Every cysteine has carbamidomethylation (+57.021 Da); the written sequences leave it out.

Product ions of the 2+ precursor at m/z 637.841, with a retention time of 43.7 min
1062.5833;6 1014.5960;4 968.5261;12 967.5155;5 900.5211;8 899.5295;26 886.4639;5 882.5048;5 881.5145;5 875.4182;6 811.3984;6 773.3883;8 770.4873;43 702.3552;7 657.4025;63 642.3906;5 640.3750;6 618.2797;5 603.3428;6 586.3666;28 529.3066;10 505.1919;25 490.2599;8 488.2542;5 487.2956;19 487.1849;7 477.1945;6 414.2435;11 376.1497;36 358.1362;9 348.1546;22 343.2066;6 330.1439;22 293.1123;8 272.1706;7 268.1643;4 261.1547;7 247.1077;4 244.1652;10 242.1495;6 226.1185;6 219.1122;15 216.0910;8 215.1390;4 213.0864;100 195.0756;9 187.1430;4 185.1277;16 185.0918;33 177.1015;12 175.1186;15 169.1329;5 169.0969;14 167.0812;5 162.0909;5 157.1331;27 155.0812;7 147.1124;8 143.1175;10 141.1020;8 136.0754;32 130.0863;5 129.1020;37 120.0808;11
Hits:
#1 [Delta:H(2)C(2)]-EGYELAVSRPK - 0.85
Modifications: an acetaldehyde adduct on the N-terminus | Calculated monoisotopic mass: 1273.6667 Da | Intensity explained: 70% | Neutral mass: 1273.667 Da
Fragment assignments:
129.1020,y_1-H2O+
130.0863,y_1-NH3+
136.0754,Imm-Y
147.1124,y_1+
157.1331,internal LA-CO
185.0918,a_2+
185.1277,internal LA
195.0756,b_2-H2O+
213.0864,b_2+
244.1652,y_2+
293.1123,internal YE
343.2066,internal VSR
348.1546,a_3+
358.1362,b_3-H2O+
376.1497,b_3+
414.2435,internal AVSR
477.1945,a_4+
487.1849,b_4-H2O+
487.2956,y_4+
505.1919,b_4+
586.3666,y_5+
618.2797,b_5+
640.3750,y_6-NH3+
657.4025,y_6+
770.4873,y_7+
875.4182,b_8+
881.5145,y_8-H2O+
882.5048,y_8-NH3+
899.5295,y_8+
1062.5833,y_9+

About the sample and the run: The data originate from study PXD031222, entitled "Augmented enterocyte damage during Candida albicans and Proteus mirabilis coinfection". Organisms in this study: Candida albicans and Proteus mirabilis HI4320. Recorded for this sample: strain: HI4320; medium: KBM cell culture medium; treatment: none (unconditioned medium); time: 5 h. Proteolytic enzyme: trypsin. Instrument for these spectra: Q Exactive HF.